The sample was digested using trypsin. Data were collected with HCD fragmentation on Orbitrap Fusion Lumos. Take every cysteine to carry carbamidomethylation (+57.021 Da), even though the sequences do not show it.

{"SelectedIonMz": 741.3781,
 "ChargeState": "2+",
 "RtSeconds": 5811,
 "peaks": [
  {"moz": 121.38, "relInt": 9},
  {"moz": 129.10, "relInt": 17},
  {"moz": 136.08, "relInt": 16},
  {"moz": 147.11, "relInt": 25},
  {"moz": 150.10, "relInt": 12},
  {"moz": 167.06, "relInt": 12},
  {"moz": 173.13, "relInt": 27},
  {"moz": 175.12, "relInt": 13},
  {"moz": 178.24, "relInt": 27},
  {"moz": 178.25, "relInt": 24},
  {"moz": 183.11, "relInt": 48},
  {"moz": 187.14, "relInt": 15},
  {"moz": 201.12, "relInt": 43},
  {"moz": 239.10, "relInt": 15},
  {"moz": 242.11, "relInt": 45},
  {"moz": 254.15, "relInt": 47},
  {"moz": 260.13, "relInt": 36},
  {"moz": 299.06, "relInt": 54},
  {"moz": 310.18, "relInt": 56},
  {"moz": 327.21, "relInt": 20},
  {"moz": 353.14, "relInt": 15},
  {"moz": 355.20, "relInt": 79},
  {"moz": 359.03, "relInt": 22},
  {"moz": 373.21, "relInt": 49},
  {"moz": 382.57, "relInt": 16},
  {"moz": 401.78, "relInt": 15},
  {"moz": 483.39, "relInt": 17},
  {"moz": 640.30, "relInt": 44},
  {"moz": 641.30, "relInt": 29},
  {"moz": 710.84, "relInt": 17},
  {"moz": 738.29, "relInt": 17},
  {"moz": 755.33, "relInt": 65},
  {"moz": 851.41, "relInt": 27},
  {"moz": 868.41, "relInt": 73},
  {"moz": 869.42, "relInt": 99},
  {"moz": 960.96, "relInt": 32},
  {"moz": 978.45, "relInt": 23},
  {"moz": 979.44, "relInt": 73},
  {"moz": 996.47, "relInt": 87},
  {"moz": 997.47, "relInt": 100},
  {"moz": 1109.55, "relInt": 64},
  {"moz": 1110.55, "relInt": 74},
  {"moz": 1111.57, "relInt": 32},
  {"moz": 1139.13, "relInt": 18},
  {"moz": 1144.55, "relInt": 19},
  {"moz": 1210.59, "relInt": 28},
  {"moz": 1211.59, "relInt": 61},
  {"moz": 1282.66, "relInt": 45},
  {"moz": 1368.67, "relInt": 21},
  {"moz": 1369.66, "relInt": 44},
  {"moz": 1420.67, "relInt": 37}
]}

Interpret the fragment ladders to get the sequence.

The 2+ precursor at m/z 741.3781 corresponds to a neutral mass of 1480.742 Da.

y ladder (C-terminus first), start = water + proton (19.018):
y1 147.11: +128.09 = K
y2 310.18: +163.07 = Y
y ion 640.30: +330.12 = an unresolved gap
y ion 755.33: +115.03 = D
y ion 868.41: +113.08 = L/I
y ion 996.47: +128.06 = Q
y ion 1109.55: +113.08 = L/I
y ion 1210.59: +101.04 = T
y ion 1368.67: +158.08 = a gap, perhaps A + S, or G + T
What remains between the final y ion and the whole peptide (MH+)? 113.08 = L/I

b series (read from the N-terminus; start 1.007, a proton):
b2 201.12: +200.11 = a gap, perhaps L/I + S, or T + V
b4 373.21: +172.09 = a gap, perhaps A + T

The complement of y 1368.67 lies 87.03 from b 201.12: S
The complement of y 1210.59 lies 71.05 from b 201.12: A

These steps get as far as LSATLQLD[330.12 Da]YK, leaving the gaps open. Each L may be isoleucine.

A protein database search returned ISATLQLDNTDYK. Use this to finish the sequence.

The gap of 330.12 is NTD, calculated 330.118.
The whole peptide comes to 1480.741 Da, against 1480.742 measured.

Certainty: 0.99
Assignments: 129.10 [y1-H2O], 136.08 [imm. Y], 147.11 [y1], 173.13 [a2], 183.11 [b2-H2O], 201.12 [b2], 242.11 [internal-SAT-H2O], 254.15 [b3-H2O], 260.13 [internal-SAT], 310.18 [y2], 355.20 [b4-H2O], 373.21 [b4], 640.30 [y5], 738.29 [y6-NH3], 755.33 [y6], 868.41 [y7], 978.45 [y8-H2O], 979.44 [y8-NH3], 996.47 [y8], 997.47 [y8+i], 1109.55 [y9], 1110.55 [y9+i], 1210.59 [y10], 1368.67 [y12]